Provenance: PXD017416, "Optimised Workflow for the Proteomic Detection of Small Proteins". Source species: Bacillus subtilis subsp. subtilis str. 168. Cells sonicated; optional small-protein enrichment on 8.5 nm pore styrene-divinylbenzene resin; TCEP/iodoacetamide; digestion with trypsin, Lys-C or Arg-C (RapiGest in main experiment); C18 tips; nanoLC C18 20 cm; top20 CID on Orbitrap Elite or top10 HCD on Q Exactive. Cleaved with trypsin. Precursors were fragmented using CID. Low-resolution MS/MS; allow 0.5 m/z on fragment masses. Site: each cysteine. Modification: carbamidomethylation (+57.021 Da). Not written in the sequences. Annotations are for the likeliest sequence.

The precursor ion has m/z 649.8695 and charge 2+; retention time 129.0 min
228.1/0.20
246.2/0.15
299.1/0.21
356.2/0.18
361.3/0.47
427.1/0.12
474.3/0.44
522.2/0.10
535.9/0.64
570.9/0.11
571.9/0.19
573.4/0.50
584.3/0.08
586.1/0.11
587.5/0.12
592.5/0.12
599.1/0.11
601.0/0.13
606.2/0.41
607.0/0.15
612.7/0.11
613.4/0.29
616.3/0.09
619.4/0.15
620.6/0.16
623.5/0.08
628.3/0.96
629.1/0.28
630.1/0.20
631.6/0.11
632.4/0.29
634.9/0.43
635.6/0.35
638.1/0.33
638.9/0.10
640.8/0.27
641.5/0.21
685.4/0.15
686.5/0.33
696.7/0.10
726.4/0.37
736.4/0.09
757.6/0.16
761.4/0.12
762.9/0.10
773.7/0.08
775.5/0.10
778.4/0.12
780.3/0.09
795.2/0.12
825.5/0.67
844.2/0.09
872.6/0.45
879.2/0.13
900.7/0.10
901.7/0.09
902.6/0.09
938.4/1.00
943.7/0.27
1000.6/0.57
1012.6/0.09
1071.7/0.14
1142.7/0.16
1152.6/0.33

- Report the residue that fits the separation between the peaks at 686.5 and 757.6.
  Subtraction gives 71.1, which matches the residue mass of alanine (A) (71.0).

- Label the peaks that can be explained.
  228.1 is b2; 246.2 is y2; 299.1 is b3; 356.2 is b4; 361.3 is y3; 427.1 is b5; 474.3 is y4; 571.9 is y12++; 573.4 is y5; 613.4 is b7; 640.8 is prec-H2O++; 686.5 is y6; 726.4 is b8; 757.6 is y7; 825.5 is b9; 872.6 is y8; 943.7 is y9; 1000.6 is y10; 1071.7 is y11; 1142.7 is y12; 1152.6 is b12

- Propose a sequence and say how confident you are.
  1. [+43.0058]-IAAGADAIVLDVK 90%

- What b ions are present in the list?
  b2, b3, b4, b5, b7, b8, b9 and b12.

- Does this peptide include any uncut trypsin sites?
  Zero.